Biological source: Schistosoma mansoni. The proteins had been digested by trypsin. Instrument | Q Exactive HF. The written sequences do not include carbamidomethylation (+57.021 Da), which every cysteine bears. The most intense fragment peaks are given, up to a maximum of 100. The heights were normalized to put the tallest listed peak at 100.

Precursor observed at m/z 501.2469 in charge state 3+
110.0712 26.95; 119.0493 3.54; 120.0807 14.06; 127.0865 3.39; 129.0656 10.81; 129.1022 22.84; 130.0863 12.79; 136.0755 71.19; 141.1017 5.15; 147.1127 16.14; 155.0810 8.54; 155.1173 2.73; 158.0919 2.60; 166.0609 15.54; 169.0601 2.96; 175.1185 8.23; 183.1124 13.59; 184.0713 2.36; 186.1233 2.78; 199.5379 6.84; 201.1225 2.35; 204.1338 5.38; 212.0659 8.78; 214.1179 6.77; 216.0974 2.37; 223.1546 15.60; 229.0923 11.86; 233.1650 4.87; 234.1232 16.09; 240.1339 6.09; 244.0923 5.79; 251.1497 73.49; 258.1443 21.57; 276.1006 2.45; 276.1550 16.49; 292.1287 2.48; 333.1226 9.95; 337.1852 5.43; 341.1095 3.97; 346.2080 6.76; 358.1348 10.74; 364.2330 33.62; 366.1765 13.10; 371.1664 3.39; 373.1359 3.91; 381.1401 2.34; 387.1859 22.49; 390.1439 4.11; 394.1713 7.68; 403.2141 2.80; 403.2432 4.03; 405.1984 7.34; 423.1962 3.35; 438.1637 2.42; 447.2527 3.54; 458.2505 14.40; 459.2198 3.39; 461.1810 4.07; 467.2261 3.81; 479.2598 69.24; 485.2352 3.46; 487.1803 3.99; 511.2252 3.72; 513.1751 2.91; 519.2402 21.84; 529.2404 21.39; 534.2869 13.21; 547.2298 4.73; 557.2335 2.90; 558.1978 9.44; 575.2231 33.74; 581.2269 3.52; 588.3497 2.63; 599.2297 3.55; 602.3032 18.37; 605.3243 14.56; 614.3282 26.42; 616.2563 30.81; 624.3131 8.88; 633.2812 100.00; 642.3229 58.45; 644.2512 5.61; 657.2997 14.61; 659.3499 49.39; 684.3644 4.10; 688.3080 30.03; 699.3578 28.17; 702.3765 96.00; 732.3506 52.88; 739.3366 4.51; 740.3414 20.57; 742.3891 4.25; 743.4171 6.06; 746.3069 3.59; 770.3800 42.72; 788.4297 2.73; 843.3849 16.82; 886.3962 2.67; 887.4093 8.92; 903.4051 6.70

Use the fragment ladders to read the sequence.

The neutral mass is 1500.719 Da for the 3+ precursor at m/z 501.2469.

y ions in order from the C-terminus, measured from water plus a proton (19.018):
y1 147.1127: +128.0949 = K
y2 276.1550: +129.0423 = E
y3 405.1984: +129.0434 = E
y4 519.2402: +114.0418 = N
y5 633.2812: +114.0410 = N
y6 732.3506: +99.0694 = V
From the final y ion to the full peptide (MH+): 769.38 = a stretch of undetermined residues

b fragments, read from the N-terminus, starting with one proton (1.007):
b2 251.1497: +250.1424 = a mass that would fit H + L/I
b3 364.2330: +113.0833 = L/I
b4 479.2598: +115.0268 = D
b5 642.3229: +163.0631 = Y
b6 770.3800: +128.0571 = Q

These steps get as far as (250.1424 Da)LDYQVNNEEK, leaving the gaps open. Read L as L or I.

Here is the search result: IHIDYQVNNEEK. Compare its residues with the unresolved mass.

250.1424: IH, 250.143 by calculation
The peptide's calculated mass is 1500.721 Da.

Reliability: very high
Fragment matches: 110.07 imm H, 129.10 y1-H2O, 130.09 y1-NH3, 136.08 imm Y, 147.11 y1, 186.12 internal VN-CO, 214.12 internal VN, 216.10 internal NE-CO, 223.15 a2, 229.09 internal NN, 240.13 b4²⁺, 244.09 internal NE, 251.15 b2, 258.14 y2-H2O, 276.16 y2, 292.13 internal YQ, 358.13 internal NNE, 364.23 b3, 366.18 internal HID, 373.14 internal NEE, 387.19 y3-H2O, 405.20 y3, 479.26 b4, 487.18 internal NNEE, 519.24 y4, 529.24 internal HIDY, 614.33 a5, 616.26 y5-NH3, 624.31 b5-H2O, 633.28 y5, 642.32 b5, 732.35 y6, 742.39 a6, 770.38 b6, 843.38 y7-NH3